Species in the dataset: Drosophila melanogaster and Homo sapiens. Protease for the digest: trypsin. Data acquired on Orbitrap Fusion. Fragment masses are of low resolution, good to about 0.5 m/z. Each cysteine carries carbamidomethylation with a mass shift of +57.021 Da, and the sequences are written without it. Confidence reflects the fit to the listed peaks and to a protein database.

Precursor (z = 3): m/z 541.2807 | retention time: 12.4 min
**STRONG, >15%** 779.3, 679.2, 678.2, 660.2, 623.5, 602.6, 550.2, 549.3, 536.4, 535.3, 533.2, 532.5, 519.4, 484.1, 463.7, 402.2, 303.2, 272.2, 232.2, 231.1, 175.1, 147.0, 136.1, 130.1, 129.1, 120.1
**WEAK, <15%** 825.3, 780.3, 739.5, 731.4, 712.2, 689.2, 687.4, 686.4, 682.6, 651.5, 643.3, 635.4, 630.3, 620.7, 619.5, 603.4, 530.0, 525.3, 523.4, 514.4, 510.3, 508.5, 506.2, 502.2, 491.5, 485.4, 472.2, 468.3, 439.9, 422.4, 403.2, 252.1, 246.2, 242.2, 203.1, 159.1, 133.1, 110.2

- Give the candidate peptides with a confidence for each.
  IKGNANSGTTEFVAGR
Estimated confidence: very strong

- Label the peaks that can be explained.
  175.1 y1
232.2 y2
303.2 y3
402.2 y4
549.3 y5
678.2 y6
779.3 y7
242.2 b2
422.4 b9^2+
660.2 b13^2+ or y6-H2O
120.1 imm(F)
403.2 y4 isotope
550.2 y5 isotope
679.2 y6 isotope
780.3 y7 isotope

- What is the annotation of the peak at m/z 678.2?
  For m/z 678.2, the assignment is y6: the last 6 residues (EFVAGR), charge 1+.

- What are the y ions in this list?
  y1, y2, y3, y4, y5, y6 and y7.

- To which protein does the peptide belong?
  Coilin (coil, A1Z7A8, Drosophila melanogaster), residues 557 to 572.

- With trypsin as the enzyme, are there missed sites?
  1 skipped, after K2.